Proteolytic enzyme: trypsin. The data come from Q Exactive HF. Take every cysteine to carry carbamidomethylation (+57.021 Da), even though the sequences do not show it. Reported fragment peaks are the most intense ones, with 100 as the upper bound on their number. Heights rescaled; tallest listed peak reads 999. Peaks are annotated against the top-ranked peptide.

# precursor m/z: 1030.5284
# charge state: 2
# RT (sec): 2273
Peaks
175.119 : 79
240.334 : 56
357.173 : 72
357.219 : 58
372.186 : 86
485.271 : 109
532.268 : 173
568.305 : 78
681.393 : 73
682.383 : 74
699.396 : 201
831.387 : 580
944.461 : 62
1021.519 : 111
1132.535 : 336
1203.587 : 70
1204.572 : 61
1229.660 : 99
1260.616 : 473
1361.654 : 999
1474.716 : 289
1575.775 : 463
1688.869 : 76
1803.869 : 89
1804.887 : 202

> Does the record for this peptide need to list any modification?
No reportable modification.

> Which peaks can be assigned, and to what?
1361.654 y13+, 831.387 y7+, 1260.616 y12+, 1575.775 y15+, 1132.535 y10+, 1474.716 y14+, 699.396 b6+, 532.268 y4+, 1021.519 precursor-H2O++, 485.271 b4+, 1229.660 b12+, 1803.869 y17+, 372.186 b3+, 175.119 y1+, 568.305 b5-H2O+, 1688.869 y16+, 682.383 b6-NH3+, 681.393 b6-H2O+, 357.173 internal-QDI, 1203.587 y11+, 944.461 y8+

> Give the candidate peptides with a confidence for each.
KQDITITGASTLPSDEVER
Confidence: 99%

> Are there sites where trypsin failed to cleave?
The peptide has 1, after K1.

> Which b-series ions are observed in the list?
b3, b4, b6 and b12.

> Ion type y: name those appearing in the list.
y1, y4, y7, y8, y10, y11, y12, y13, y14, y15, y16 and y17.